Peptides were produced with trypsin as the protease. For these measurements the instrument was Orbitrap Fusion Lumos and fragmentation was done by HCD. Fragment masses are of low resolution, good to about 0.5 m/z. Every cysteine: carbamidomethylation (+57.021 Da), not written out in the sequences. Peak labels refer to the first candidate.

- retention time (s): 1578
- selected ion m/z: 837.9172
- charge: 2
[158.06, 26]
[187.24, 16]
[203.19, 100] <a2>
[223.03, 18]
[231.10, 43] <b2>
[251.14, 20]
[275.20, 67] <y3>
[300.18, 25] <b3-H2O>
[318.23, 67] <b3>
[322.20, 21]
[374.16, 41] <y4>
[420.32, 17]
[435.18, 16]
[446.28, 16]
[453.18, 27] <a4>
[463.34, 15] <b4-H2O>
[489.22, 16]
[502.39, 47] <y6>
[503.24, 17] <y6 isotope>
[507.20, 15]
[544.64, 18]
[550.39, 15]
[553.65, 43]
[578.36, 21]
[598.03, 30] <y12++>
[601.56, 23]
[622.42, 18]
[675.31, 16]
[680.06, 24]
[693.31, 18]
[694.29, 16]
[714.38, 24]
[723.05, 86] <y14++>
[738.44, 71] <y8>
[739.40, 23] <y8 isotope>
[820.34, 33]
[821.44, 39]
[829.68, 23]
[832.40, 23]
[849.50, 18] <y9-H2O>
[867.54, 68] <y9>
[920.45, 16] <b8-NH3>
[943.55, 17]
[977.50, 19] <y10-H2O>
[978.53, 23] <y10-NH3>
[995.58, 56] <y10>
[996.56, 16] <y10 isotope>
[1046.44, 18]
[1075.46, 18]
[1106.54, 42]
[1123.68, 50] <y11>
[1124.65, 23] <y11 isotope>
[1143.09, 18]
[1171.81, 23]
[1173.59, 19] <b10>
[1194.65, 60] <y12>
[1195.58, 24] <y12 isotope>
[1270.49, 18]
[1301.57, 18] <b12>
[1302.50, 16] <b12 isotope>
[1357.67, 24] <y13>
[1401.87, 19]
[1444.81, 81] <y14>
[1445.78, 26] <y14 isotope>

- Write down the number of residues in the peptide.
  Peptide length = 16 residues.

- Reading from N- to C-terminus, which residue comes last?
  Lysine [K].

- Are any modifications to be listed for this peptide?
  No, none.

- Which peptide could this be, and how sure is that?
  MVSYAQQEHVGAVGAK
Posterior probability: 99%